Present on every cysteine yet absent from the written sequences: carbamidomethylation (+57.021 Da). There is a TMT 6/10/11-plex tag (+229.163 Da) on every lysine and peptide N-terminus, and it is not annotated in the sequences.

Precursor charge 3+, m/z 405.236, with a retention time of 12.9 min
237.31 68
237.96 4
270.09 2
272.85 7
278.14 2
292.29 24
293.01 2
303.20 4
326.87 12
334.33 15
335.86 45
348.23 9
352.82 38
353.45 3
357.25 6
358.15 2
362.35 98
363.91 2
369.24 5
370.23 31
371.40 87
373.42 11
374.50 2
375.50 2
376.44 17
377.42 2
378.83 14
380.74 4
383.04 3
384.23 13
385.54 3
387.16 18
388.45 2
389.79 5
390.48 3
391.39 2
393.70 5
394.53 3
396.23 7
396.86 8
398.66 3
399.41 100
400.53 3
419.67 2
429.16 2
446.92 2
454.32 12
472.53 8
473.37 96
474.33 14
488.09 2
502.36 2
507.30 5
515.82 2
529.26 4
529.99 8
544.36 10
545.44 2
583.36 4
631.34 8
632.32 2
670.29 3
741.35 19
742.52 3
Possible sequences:
#1 SHESAPK (0.99)
Modified residues: only the fixed ones; Formula: C47[13C]8H90N12[15N]2O16; Intensity explained: 70%; Bonds covered: 5 of 6; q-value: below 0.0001; Protein: Phosphatidylinositol 5-phosphate 4-kinase type-2 beta (Pip4k2b, Q80XI4); Neutral mass: 1212.686 Da; Order not shown by the fragments: S1-H2
Fragment ions:
- 237.31: y2++
- 292.29: b3++
- 326.87: b4-H2O++
- 335.86: b4++
- 362.35: b5-H2O++
- 371.40: b5++
- 376.44: y1+
- 377.42: y1+ iso1
- 380.74: y5++
- 399.41: parent-H2O+++
- 454.32: b2+
- 473.37: y2+
- 474.33: y2+ iso1
- 544.36: y3+
- 545.44: y3+ iso1
- 583.36: b3+
- 631.34: y4+
- 632.32: y4+ iso1
- 670.29: b4+
- 741.35: b5+
- 742.52: b5+ iso1

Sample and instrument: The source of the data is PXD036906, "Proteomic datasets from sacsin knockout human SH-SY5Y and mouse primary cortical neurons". Derived from Mus musculus. The peptides come from proteins digested with trypsin. The data were collected using CID fragmentation. Low-resolution MS/MS; allow 0.5 m/z on fragment masses.